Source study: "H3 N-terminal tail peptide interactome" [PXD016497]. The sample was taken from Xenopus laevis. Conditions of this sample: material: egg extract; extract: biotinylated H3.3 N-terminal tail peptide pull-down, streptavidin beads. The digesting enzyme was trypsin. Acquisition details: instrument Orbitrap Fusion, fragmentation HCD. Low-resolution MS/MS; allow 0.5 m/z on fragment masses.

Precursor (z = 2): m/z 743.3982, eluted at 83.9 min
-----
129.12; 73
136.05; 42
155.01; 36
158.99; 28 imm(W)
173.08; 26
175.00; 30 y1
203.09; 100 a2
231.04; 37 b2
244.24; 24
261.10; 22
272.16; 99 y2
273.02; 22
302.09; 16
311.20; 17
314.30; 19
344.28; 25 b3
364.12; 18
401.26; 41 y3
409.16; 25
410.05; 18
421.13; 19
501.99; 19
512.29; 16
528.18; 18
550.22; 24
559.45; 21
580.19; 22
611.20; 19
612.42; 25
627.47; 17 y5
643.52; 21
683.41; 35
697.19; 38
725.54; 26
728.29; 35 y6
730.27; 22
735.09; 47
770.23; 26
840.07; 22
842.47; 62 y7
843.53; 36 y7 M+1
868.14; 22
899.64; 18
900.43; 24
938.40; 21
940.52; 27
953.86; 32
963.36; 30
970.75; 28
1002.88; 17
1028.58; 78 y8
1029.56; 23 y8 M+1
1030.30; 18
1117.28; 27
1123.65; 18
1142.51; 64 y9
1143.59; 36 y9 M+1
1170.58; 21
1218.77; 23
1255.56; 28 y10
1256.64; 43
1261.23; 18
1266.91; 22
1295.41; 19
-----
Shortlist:
#1 VMLNWNTLIEPR (99%)
Modified residues: none; Chemical formula: C67H108N18O18S; Precursor error: +0.6 ppm; Cleavages seen: 9 of 11; Residues whose order the peaks leave open: V1-M2